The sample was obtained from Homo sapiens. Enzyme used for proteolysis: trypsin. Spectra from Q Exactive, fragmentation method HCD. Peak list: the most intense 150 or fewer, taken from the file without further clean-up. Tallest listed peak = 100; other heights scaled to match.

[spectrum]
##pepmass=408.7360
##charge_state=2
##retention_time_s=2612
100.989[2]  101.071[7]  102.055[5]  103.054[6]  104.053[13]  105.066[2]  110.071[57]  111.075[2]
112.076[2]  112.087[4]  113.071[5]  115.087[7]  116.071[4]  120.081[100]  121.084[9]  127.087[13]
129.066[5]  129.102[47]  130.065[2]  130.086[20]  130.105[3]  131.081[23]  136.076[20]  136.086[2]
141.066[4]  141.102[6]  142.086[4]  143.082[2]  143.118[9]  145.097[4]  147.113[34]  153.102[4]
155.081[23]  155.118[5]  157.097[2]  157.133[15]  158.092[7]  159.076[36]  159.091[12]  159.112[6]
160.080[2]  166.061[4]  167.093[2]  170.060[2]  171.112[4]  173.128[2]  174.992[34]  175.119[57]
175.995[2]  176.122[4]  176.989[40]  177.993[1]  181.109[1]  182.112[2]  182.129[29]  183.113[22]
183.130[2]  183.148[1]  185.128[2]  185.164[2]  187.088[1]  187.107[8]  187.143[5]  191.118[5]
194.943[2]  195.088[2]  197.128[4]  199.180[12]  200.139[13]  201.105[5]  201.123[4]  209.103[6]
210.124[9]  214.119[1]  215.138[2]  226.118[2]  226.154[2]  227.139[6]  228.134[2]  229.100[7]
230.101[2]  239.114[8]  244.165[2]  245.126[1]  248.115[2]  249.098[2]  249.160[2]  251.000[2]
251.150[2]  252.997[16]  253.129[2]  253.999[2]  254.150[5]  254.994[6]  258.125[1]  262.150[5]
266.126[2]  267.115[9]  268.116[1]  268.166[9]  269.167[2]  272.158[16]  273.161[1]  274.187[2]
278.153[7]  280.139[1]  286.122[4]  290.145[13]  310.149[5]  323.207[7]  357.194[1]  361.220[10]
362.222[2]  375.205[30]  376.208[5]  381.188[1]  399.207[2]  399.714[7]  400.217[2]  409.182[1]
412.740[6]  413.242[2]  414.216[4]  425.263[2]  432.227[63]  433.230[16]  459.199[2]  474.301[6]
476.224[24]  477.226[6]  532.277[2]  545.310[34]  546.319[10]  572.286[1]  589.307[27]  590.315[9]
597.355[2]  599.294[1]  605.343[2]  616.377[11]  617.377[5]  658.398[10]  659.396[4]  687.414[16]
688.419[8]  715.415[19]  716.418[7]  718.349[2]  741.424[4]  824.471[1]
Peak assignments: 147.113 is y(1), 278.153 is y(2), 375.205 is y(3), 432.227 is y(4), 545.310 is y(5), 658.398 is y(6), 715.415 is y(7), 159.076 is b(2), 272.158 is b(3), 129.102 is y(1)-18, 130.086 is y(1)-17, 357.194 is y(3)-18, 414.216 is y(4)-18, 141.066 is b(2)-18, 254.150 is b(3)-18, 131.081 is a(2), 244.165 is a(3), 268.166 is internal IGP, 286.122 is internal GPM, 399.207 is internal IGPM, 104.053 is M immonium, 130.105 is y(1)-18 M+1, 160.080 is b(2) M+1, 269.167 is internal IGP M+1, 273.161 is b(3) M+1, 376.208 is y(3) M+1, 433.230 is y(4) M+1, 659.396 is y(6) M+1, 716.418 is y(7) M+1
Putative peptide: TGLIGPMK
ID confidence: very high
Modified residues: none | Matched intensity: 31% | Bonds covered: 7 of 7 | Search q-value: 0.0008 | Protein: Ceruloplasmin (CP, P00450) | Location: 551-558 | Order taken from the database: none